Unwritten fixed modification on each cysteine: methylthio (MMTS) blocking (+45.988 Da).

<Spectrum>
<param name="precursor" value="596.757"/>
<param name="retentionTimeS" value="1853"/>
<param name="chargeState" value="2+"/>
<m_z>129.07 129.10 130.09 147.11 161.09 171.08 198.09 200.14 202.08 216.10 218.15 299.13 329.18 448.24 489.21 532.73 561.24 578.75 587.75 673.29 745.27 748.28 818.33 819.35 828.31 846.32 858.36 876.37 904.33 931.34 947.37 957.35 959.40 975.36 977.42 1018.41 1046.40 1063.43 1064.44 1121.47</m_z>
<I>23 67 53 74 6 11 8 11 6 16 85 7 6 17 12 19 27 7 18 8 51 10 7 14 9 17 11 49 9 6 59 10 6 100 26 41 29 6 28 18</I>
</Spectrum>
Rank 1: AGSTGSFDTEAK + a sodium ion in place of a proton (+21.982 Da) (site open)
Estimated probability: 0.90
Precursor neutral mass: 1191.499 Da
Annotated peaks:
147.11  y1
218.15  y2
448.24  y4
819.35  y7
876.37  y8
977.42  y9
489.21  y9 2+
532.73  y10 2+
1121.47  y11
561.24  y11 2+
129.07  b2
216.10  b3
745.27  b8
846.32  b9
975.36  b10
1046.40  b11
129.10  y1-H2O
130.09  y1-NH3
200.14  y2-H2O
329.18  y3-H2O
858.36  y8-H2O
959.40  y9-H2O
198.09  b3-H2O
299.13  b4-H2O
828.31  b9-H2O
957.35  b10-H2O
818.33  a9
947.37  a10
1018.41  a11
587.75  prec-H2O 2+

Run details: The sample was obtained from Marchantia polymorpha. Protease: trypsin. Measured on Orbitrap Exploris 480 (HCD).